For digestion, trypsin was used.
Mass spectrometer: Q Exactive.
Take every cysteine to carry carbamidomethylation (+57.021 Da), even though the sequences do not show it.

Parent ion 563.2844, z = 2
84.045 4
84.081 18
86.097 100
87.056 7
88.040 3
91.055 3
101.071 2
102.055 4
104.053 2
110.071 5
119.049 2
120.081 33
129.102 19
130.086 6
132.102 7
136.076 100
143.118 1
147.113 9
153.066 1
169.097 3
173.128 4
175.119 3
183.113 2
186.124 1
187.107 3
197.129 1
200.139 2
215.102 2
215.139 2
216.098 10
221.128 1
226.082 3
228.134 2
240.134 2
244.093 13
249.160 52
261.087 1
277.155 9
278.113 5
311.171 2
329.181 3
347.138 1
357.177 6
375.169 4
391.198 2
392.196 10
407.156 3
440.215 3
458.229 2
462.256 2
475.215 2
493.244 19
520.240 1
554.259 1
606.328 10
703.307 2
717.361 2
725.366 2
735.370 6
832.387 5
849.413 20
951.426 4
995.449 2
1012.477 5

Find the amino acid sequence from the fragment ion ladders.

Given a precursor m/z of 563.2844 and a charge of 2+, the neutral mass equals 1124.554 Da.

The y series is read from the C-terminus and starts from water plus a proton (19.018):
y1 147.113: +128.095 = K
y3 392.196: +245.083 = a gap (could be M + N, in either order)
y4 493.244: +101.048 = T
y5 606.328: +113.084 = L/I
y6 735.370: +129.042 = E
y7 849.413: +114.043 = N
y8 1012.477: +163.064 = Y
Taking the last y ion from MH+ leaves 113.08 = L/I

Stepping through the b ions from the N-terminus, beginning from a proton (1.007):
b2 277.155: +276.148 = a gap (could be L/I + Y, in either order)
b3 391.198: +114.043 = N
b4 520.240: +129.042 = E

What the steps support is LYNELT<gap 245.083>K; they leave the rest open. Each L may be isoleucine.

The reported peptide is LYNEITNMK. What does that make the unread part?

NM weighs 245.083, for the gap of 245.083.
The whole peptide comes to 1124.554 Da, against 1124.554 measured.

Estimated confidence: 99%
Peak identities: 84.045: E-H2O immonium, 84.081: K-NH3 immonium, 86.097: L/I immonium, 87.056: N immonium, 102.055: E immonium, 104.053: M immonium, 129.102: y1-H2O, 130.086: y1-NH3, 136.076: Y immonium, 147.113: y1, 197.129: internal IT-H2O, 215.139: internal IT, 216.098: internal TN, 226.082: internal NE-H2O, 244.093: internal NE, 249.160: a2, 277.155: b2, 278.113: internal YN, 311.171: internal ITN-H2O, 329.181: internal ITN, 347.138: internal TNM, 357.177: internal NEI, 375.169: y3-NH3, 391.198: b3, 392.196: y3, 407.156: internal YNE, 493.244: y4, 520.240: b4, 606.328: y5, 717.361: y6-H2O, 735.370: y6, 832.387: y7-NH3, 849.413: y7, 995.449: y8-NH3, 1012.477: y8